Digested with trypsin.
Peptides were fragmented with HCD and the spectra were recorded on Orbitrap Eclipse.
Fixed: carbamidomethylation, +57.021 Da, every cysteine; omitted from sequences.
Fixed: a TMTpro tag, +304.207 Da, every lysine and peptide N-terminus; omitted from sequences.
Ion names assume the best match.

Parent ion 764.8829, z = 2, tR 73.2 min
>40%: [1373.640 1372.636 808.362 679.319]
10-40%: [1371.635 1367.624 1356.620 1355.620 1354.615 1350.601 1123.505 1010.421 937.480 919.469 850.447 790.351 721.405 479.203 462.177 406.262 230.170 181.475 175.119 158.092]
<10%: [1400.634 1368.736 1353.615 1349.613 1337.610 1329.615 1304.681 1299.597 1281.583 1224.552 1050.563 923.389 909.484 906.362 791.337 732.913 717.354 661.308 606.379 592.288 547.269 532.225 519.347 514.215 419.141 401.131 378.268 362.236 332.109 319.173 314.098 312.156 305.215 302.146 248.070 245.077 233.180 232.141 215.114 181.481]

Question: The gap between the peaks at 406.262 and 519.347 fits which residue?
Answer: Spacing 113.085 -> leucine or isoleucine (L/I), residue mass 113.084.

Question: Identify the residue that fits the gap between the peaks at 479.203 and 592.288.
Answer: A residue mass of 113.084, that of leucine or isoleucine (L/I), matches the observed gap of 113.085.

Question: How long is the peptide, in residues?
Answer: It contains 11 residues.

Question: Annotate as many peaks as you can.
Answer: 158.092 y1-NH3 | 175.119 y1 | 215.114 y2-NH3 | 232.141 y2 | 245.077 internal DE | 248.070 internal CS | 302.146 y3-NH3 | 305.215 whole tag | 314.098 internal SDE-H2O | 319.173 y3 | 332.109 internal SDE | 378.268 a1 | 406.262 b1 | 419.141 internal SDES | 462.177 y4-NH3 | 479.203 y4 | 519.347 b2 | 592.288 y5 | 606.379 b3 | 661.308 y6-H2O | 679.319 y6 | 721.405 b4 | 790.351 y7-H2O | 791.337 y7-NH3 | 808.362 y7 | 850.447 b5 | 906.362 y8-NH3 | 909.484 a6 | 919.469 b6-H2O | 923.389 y8 | 937.480 b6 | 1010.421 y9 | 1050.563 b7 | 1123.505 y10

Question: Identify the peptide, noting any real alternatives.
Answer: TLSDESLCSGR [99%]

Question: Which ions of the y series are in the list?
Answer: y1, y2, y3, y4, y5, y6, y7, y8, y9 and y10.

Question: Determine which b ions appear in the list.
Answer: b1, b2, b3, b4, b5, b6 and b7.

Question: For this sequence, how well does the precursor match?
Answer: Using the theoretical m/z of 764.8835, one obtains an error of -0.7 ppm.

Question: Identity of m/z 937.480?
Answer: That's b6 at m/z 937.480, in other words the first 6 residues (TLSDES), charge 1+.